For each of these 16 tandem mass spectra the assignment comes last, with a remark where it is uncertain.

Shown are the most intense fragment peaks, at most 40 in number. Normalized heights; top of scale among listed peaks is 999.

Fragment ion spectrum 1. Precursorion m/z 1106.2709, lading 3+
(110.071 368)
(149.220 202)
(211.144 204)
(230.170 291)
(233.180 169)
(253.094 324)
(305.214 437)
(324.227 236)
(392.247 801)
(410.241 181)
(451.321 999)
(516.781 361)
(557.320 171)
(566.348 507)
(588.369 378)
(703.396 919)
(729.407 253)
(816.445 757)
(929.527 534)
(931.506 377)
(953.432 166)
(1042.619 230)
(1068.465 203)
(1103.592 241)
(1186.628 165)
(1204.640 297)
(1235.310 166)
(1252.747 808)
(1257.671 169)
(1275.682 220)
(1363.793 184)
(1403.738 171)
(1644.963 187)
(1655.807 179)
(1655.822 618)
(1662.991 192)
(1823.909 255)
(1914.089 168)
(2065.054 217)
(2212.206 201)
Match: [+304.2071]-SPVDIDTATAQHDPALQPLLISYDK[+304.2071], probability 99%
Termini: one end was not made by the enzyme
Peak labels: 110.071 [immonium H]; 211.144 [int. PL]; 253.094 [int. HD]; 305.214 [intact tag]; 324.227 [int. PLL]; 392.247 [b1]; 410.241 [int. PALQ]; 451.321 [y1]; 566.348 [y2]; 588.369 [b3]; 703.396 [b4]; 729.407 [y3]; 816.445 [y4]; 929.527 [y5]; 931.506 [b6]; 1042.619 [y6]; 1103.592 [b8]; 1186.628 [b9-H2O]; 1204.640 [b9]; 1252.747 [y8]; 1257.671 [b10-H2O]; 1275.682 [b10]; 1363.793 [y9-NH3]; 1403.738 [b11]; 1644.963 [y12-NH3]; 1655.822 [b13]; 1823.909 [b15]; 2065.054 [b17]

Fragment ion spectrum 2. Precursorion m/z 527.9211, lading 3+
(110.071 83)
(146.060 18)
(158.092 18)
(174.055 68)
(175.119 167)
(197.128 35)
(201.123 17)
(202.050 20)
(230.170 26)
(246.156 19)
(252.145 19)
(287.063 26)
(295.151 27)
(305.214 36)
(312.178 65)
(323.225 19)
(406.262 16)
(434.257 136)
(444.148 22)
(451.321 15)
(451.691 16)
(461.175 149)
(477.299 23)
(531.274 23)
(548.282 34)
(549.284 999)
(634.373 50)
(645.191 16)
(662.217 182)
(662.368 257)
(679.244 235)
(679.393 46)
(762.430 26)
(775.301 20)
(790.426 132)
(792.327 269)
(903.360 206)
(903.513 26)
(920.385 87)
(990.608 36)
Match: [+304.2071]-EDLQLW[+31.9898]C[+45.9877]HR, probability 40%
Peak labels: 110.071 [immonium H]; 158.092 [y1-NH3]; 175.119 [y1]; 287.063 [int. C[+45.9877]H]; 295.151 [y2-NH3]; 305.214 [intact tag]; 312.178 [y2]; 406.262 [a1]; 434.257 [b1]; 444.148 [y3-NH3]; 461.175 [y3]; 531.274 [b2-H2O]; 549.284 [b2]; 634.373 [a3]; 662.217 [y4-NH3]; 662.368 [b3]; 679.244 [y4]; 762.430 [a4]; 775.301 [y5-NH3]; 790.426 [b4]; 792.327 [y5]; 903.360 [y6-NH3]; 903.513 [b5]; 920.385 [y6]

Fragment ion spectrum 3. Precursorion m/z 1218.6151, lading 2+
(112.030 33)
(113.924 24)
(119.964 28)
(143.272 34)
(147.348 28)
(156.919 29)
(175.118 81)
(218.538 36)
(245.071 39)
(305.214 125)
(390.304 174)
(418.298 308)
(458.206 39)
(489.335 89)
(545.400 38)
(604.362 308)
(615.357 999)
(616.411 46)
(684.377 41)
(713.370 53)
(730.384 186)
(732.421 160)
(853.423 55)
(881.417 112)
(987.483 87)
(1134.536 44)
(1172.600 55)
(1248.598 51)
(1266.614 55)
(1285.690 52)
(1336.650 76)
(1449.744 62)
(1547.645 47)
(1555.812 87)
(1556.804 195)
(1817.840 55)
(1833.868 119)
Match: [+304.2071]-IADQC[+45.9877]PSSLAIQEN[+0.9840]ANALAR, probability 85%
Protein: Fructose-bisphosphate aldolase B (Aldob, Q91Y97) | Protein positions: 154-173
Peak labels: 175.118 [y1]; 305.214 [intact tag]; 390.304 [a1]; 418.298 [b1]; 489.335 [b2]; 604.362 [b3]; 615.357 [y6]; 730.384 [y7]; 732.421 [b4]; 853.423 [a5]; 881.417 [b5]; 987.483 [y9]; 1248.598 [b9-NH3]; 1336.650 [b10]; 1449.744 [b11]; 1555.812 [y15]

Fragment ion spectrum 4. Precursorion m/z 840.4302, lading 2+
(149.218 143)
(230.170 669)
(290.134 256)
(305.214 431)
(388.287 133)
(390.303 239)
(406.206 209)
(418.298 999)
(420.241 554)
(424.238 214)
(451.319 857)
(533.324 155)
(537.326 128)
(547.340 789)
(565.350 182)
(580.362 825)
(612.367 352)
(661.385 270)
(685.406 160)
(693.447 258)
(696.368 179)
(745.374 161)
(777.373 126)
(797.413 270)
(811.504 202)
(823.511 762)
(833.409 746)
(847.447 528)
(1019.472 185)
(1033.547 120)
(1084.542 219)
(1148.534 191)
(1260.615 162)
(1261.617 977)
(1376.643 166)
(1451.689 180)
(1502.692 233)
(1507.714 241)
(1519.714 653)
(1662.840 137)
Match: [+304.2071]-DLQADVSSNRPSS, probability 99%
Protein: Protein FAM151A (Fam151a, Q8QZW3) | Protein positions: 581-593 | Termini: one end was not made by the enzyme
Peak labels: 290.134 [y3]; 305.214 [intact tag]; 420.241 [b1]; 533.324 [b2]; 661.385 [b3]; 833.409 [y8]; 847.447 [b5]; 1019.472 [y10]; 1033.547 [b7]; 1260.615 [y12]

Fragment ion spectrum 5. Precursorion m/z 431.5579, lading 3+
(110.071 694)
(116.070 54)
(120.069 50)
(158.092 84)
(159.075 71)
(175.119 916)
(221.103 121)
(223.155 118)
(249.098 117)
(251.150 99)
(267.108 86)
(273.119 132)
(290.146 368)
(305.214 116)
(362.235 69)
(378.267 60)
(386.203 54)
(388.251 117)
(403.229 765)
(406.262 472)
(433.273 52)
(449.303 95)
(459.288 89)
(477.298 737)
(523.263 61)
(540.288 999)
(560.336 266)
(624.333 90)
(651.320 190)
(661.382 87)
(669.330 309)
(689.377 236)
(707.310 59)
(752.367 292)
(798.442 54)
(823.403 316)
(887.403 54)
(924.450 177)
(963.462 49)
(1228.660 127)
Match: [+304.2071]-TAM[+15.9949]EHIDR, probability 99%
Protein: Phytanoyl-CoA dioxygenase, peroxisomal (Phyh, O35386) | Protein positions: 194-201 | Termini: one end was not made by the enzyme
Peak labels: 110.071 [immonium H]; 158.092 [y1-NH3]; 175.119 [y1]; 223.155 [int. HI-CO]; 249.098 [int. EH-H2O]; 251.150 [int. HI]; 267.108 [int. EH]; 273.119 [y2-NH3]; 290.146 [y2]; 305.214 [intact tag]; 378.267 [a1]; 386.203 [y3-NH3]; 403.229 [y3]; 406.262 [b1]; 449.303 [a2]; 459.288 [b2-H2O]; 477.298 [b2]; 523.263 [y4-NH3]; 540.288 [y4]; 560.336 [b3-CH4SO]; 624.333 [b3]; 651.320 [y5-H2O]; 669.330 [y5]; 689.377 [b4-CH4SO]; 752.367 [y6-CH4SO]; 823.403 [y7-CH4SO]; 887.403 [y7]

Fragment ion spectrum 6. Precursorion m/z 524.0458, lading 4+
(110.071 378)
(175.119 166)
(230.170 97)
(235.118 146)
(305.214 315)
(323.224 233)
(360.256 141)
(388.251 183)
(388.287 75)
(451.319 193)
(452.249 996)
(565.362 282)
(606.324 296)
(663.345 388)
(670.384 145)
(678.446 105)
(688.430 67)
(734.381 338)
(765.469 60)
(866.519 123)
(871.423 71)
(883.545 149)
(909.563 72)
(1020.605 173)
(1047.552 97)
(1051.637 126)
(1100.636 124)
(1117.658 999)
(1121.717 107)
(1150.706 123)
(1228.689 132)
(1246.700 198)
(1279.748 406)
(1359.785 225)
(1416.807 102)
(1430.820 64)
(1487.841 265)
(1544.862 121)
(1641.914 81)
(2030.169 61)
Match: [+304.2071]-M[+15.9949]PGGALEPHTGLRPLAR, probability 95%
Protein: Protein FAM83H (Fam83h, Q148V8) | Protein positions: 362-378
Peak labels: 110.071 [immonium H]; 175.119 [y1]; 235.118 [int. PH]; 305.214 [intact tag]; 452.249 [b1]; 606.324 [b3]; 663.345 [b4]; 670.384 [b5-CH4SO]; 734.381 [b5]; 765.469 [y7-NH3]; 866.519 [y8-NH3]; 883.545 [y8]; 1020.605 [y9]; 1100.636 [y10-NH3]; 1117.658 [y10]; 1228.689 [y11-H2O]; 1246.700 [y11]; 1359.785 [y12]; 1430.820 [y13]; 1487.841 [y14]; 1544.862 [y15]; 1641.914 [y16]

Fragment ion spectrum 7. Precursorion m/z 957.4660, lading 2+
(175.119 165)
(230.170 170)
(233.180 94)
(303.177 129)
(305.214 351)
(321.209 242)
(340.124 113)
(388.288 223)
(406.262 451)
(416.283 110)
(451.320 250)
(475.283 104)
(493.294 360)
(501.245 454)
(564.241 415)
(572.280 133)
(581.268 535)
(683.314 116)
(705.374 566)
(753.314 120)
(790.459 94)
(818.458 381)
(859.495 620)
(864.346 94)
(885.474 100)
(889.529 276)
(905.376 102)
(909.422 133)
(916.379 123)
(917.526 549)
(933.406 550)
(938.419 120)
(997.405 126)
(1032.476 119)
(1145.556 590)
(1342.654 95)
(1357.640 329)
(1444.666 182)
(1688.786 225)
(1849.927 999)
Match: [+304.2071]-TSPDLVPM[+15.9949]GDW[+31.9898]TSR, probability 65% / [+304.2071]-TSPDLVP[+15.9949]MGDW[+31.9898]TSR, probability 20%
Same sequence; the site is what is uncertain.
Protein: AP-2 complex subunit alpha-2 (Ap2a2, P17427) | Protein positions: 178-191
Peak labels under the best match: 175.119 [y1]; 305.214 [intact tag]; 406.262 [b1]; 475.283 [b2-H2O]; 493.294 [b2]; 564.241 [y4-NH3]; 581.268 [y4]; 705.374 [b4]; 753.314 [y6]; 790.459 [a5]; 818.458 [b5]; 889.529 [a6]; 917.526 [b6]; 933.406 [y8-CH4SO]; 997.405 [y8]; 1032.476 [y9-CH4SO]; 1145.556 [y10-CH4SO]; 1357.640 [y12-CH4SO]; 1444.666 [y13-CH4SO]

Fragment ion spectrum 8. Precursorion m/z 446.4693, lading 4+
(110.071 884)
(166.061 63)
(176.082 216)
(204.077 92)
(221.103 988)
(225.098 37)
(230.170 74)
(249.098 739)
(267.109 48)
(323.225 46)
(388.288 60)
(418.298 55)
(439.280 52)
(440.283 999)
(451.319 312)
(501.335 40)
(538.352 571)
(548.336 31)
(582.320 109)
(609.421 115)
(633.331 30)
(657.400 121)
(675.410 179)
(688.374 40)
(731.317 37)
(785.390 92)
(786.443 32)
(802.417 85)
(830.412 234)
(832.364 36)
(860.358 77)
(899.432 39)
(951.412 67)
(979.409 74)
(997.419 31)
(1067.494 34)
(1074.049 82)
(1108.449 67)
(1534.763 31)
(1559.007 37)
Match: [+304.2071]-Q[-17.0265]HYNC[+45.9877]EHSK[+304.2071], probability 30% / [+304.2071]-QHYN[-17.0265]C[+45.9877]EHSK[+304.2071], probability 10%
Same sequence; the site is what is uncertain.
Peak labels under the best match: 110.071 [immonium H]; 451.319 [y1]; 538.352 [y2]; 657.400 [y3-H2O]; 675.410 [y3]; 688.374 [a3]; 786.443 [y4-H2O]; 802.417 [a4]; 830.412 [b4]; 951.412 [a5]; 979.409 [b5]; 1067.494 [y6]; 1108.449 [b6]

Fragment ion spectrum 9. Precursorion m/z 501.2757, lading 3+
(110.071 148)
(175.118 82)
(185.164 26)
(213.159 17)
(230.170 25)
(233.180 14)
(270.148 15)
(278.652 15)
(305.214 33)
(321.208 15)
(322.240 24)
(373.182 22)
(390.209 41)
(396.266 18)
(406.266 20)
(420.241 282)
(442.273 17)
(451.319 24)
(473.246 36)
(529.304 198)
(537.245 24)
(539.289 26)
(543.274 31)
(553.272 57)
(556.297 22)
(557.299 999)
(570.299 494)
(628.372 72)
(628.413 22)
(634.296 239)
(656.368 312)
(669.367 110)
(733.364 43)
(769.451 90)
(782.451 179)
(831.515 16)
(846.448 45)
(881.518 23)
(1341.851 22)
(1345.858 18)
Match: [+304.2071]-DHVLVPM[+15.9949]SQR, probability 98%
Protein: Broad substrate specificity ATP-binding cassette transporter ABCG2 (Abcg2, Q7TMS5) | Protein positions: 6-15 | Termini: one end was not made by the enzyme
Peak labels: 110.071 [immonium H]; 175.118 [y1]; 185.164 [int. VL-CO]; 213.159 [int. VL]; 270.148 [b2-H2O++]; 305.214 [intact tag]; 373.182 [y3-NH3]; 390.209 [y3]; 420.241 [b1]; 473.246 [y4-CH4SO]; 529.304 [a2]; 537.245 [y4]; 539.289 [b2-H2O]; 557.299 [b2]; 570.299 [y5-CH4SO]; 628.372 [a3]; 634.296 [y5]; 656.368 [b3]; 669.367 [y6-CH4SO]; 733.364 [y6]; 769.451 [b4]; 782.451 [y7-CH4SO]; 846.448 [y7]; 881.518 [y8-CH4SO]

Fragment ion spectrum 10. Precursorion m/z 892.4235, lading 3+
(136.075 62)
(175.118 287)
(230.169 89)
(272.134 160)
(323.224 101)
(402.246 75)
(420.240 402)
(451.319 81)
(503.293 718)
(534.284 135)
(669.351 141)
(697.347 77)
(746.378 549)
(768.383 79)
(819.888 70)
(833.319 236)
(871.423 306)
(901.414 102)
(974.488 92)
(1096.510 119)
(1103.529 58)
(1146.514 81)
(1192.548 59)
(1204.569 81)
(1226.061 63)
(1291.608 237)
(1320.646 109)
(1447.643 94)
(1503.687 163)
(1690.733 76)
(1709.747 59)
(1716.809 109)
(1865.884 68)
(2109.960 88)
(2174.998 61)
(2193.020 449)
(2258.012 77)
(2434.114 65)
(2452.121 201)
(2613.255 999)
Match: [+304.2071]-N[+0.9840]NYATM[+15.9949]RPDSTEIDQDTINR, probability 95%
Protein: Collagen alpha-2(VI) chain (Col6a2, Q02788) | Protein positions: 229-248
Peak labels: 136.075 [immonium Y]; 175.118 [y1]; 272.134 [y2-NH3]; 402.246 [y3]; 420.240 [b1]; 503.293 [y4]; 534.284 [b2]; 669.351 [a3]; 697.347 [b3]; 746.378 [y6]; 768.383 [b4]; 974.488 [y8]; 1103.529 [y9]; 1204.569 [y10]; 1291.608 [y11]; 1320.646 [b9-CH4SO]; 1503.687 [y13]; 1865.884 [b14-CH4SO]

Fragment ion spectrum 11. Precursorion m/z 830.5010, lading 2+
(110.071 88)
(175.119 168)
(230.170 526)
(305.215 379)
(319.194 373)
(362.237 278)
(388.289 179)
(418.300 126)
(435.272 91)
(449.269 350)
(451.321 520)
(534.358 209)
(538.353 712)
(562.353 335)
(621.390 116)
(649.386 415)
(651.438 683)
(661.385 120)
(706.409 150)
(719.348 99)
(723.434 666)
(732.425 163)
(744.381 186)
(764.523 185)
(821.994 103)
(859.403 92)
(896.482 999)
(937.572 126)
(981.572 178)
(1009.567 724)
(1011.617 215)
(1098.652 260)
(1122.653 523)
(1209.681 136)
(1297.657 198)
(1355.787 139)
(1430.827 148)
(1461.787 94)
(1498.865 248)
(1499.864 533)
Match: [+304.2071]-GSLSGW[+3.9949]ILSK[+304.2071], probability 90%
Protein: Calnexin (Canx, P35564) | Protein positions: 79-88
Peak labels: 305.215 [intact tag]; 362.237 [b1]; 449.269 [b2]; 451.321 [y1]; 534.358 [a3]; 538.353 [y2]; 562.353 [b3]; 621.390 [a4]; 649.386 [b4]; 651.438 [y3]; 706.409 [b5]; 764.523 [y4]; 821.994 [p-NH3++]; 896.482 [b6]; 937.572 [y5-NH3]; 981.572 [a7]; 1009.567 [b7]; 1011.617 [y6]; 1098.652 [y7]; 1122.653 [b8]; 1209.681 [b9]

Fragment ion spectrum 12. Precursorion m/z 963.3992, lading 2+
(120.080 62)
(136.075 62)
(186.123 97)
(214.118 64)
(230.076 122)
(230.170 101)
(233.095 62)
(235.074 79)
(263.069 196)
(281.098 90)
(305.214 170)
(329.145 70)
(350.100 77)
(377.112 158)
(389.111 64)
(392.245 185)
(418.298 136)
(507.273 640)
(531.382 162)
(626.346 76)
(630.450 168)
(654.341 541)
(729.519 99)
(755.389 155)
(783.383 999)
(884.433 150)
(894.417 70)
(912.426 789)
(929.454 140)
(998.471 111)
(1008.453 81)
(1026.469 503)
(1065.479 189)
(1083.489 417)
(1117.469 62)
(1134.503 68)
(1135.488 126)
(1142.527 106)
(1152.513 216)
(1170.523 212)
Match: [+304.2071]-SDFEENGSM[+15.9949]DNVC[+45.9877]L, probability 90%
Protein: V-type proton ATPase subunit B, brain isoform (Atp6v1b2, P62814) | Protein positions: 246-259
Peak labels: 120.080 [immonium F]; 186.123 [int. NV-CO]; 214.118 [int. NV]; 230.076 [int. DN]; 235.074 [int. SM[+15.9949]]; 263.069 [int. M[+15.9949]D]; 281.098 [y2]; 305.214 [intact tag]; 329.145 [int. DNV]; 350.100 [int. SM[+15.9949]D]; 377.112 [int. M[+15.9949]DN]; 392.245 [b1]; 507.273 [b2]; 626.346 [a3]; 654.341 [b3]; 755.389 [a4]; 783.383 [b4]; 884.433 [a5]; 894.417 [b5-H2O]; 912.426 [b5]; 998.471 [a6]; 1008.453 [b6-H2O]; 1026.469 [b6]; 1065.479 [b7-H2O]; 1083.489 [b7]; 1142.527 [a8]; 1152.513 [b8-H2O]; 1170.523 [b8]

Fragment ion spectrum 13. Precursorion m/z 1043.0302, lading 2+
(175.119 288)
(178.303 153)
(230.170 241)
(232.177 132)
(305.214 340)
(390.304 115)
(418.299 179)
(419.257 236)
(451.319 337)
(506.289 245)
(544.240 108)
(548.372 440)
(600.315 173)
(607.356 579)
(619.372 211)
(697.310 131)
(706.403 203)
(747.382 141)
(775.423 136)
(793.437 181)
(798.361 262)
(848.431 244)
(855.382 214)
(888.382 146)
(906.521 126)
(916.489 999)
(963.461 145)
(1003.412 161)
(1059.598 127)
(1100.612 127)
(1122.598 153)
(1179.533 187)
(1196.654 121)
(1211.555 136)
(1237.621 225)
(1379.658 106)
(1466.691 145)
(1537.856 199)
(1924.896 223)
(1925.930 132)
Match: [+304.2071]-NSISSLTDDTFC[+45.9877]K[+304.2071], probability 90%
Protein: Mimecan (Ogn, Q62000) | Protein positions: 244-256
Peak labels: 305.214 [intact tag]; 419.257 [b1]; 451.319 [y1]; 506.289 [b2]; 600.315 [y2]; 619.372 [b3]; 706.403 [b4]; 747.382 [y3]; 775.423 [b5-H2O]; 793.437 [b5]; 848.431 [y4]; 906.521 [b6]; 963.461 [y5]; 1122.598 [b8]; 1179.533 [y7]; 1237.621 [b9]; 1379.658 [y9]; 1466.691 [y10]

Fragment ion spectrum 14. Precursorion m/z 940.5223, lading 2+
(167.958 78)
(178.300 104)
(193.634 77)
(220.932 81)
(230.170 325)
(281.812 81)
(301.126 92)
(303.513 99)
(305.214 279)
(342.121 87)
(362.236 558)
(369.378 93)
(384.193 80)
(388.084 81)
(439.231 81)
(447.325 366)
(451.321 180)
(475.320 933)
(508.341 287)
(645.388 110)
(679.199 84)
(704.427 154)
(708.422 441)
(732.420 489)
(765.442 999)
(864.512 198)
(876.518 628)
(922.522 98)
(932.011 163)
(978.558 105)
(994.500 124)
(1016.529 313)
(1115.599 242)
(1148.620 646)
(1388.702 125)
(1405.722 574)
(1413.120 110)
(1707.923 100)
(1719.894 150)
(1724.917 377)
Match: [+304.2071]-GLP[+15.9949]GSP[+15.9949]GNVGP[+15.9949]SGK[+304.2071], probability 75%
Peak labels: 305.214 [intact tag]; 362.236 [b1]; 447.325 [a2]; 451.321 [y1]; 475.320 [b2]; 508.341 [y2]; 645.388 [b4]; 704.427 [a5]; 708.422 [y4]; 732.420 [b5]; 765.442 [y5]; 864.512 [y6]; 932.011 [p-NH3++]; 978.558 [y7]; 1016.529 [b8]; 1115.599 [b9]; 1148.620 [y9]; 1388.702 [y12-NH3]; 1405.722 [y12]

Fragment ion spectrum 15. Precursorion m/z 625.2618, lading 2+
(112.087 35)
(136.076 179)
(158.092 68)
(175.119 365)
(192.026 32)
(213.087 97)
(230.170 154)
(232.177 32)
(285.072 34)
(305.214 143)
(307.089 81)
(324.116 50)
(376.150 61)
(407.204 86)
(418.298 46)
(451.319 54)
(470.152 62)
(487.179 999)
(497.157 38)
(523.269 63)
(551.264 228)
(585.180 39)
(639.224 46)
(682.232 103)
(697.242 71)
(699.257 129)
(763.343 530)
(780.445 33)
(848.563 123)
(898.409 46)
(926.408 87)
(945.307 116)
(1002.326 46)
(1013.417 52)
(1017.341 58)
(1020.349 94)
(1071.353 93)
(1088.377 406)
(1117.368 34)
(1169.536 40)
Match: [+304.2071]-PC[+45.9877]PDYC[+45.9877]R, probability 75%
Peak labels: 112.087 [immonium R-NH3]; 136.076 [immonium Y]; 158.092 [y1-NH3]; 175.119 [y1]; 213.087 [int. PD]; 305.214 [intact tag]; 307.089 [y2-NH3]; 324.116 [y2]; 376.150 [int. PDY]; 470.152 [y3-NH3]; 487.179 [y3]; 523.269 [a2]; 551.264 [b2]; 585.180 [y4-NH3]; 682.232 [y5-NH3]; 699.257 [y5]; 763.343 [b4]; 898.409 [a5]; 926.408 [b5]

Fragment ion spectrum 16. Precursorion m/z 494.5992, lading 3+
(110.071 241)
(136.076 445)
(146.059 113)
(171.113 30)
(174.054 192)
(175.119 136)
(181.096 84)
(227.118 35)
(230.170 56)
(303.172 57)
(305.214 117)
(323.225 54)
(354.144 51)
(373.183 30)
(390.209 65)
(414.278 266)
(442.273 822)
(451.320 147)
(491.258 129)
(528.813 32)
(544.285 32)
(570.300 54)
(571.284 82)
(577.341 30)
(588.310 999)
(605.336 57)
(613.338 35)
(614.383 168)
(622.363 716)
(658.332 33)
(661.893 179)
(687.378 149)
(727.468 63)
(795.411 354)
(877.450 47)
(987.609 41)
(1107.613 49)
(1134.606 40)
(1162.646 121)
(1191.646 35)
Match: [+304.2071]-HYW[+3.9949]VPTSQR, probability 90%
Protein: Acyl-coenzyme A thioesterase 8 (Acot8, P58137) | Protein positions: 46-54
Peak labels: 110.071 [immonium H]; 136.076 [immonium Y]; 175.119 [y1]; 305.214 [intact tag]; 354.144 [int. YW[+3.9949]]; 373.183 [y3-NH3]; 390.209 [y3]; 414.278 [a1]; 442.273 [b1]; 491.258 [y4]; 570.300 [y5-H2O]; 571.284 [y5-NH3]; 577.341 [a2]; 588.310 [y5]; 605.336 [b2]; 687.378 [y6]; 795.411 [b3]; 877.450 [y7]

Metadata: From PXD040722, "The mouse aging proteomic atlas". Source organism: Mus musculus. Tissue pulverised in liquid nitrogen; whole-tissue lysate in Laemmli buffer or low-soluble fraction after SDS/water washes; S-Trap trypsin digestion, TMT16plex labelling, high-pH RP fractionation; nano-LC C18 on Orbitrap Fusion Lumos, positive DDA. Protein digestion was performed with trypsin. The mass spectrometer was Orbitrap Fusion Lumos.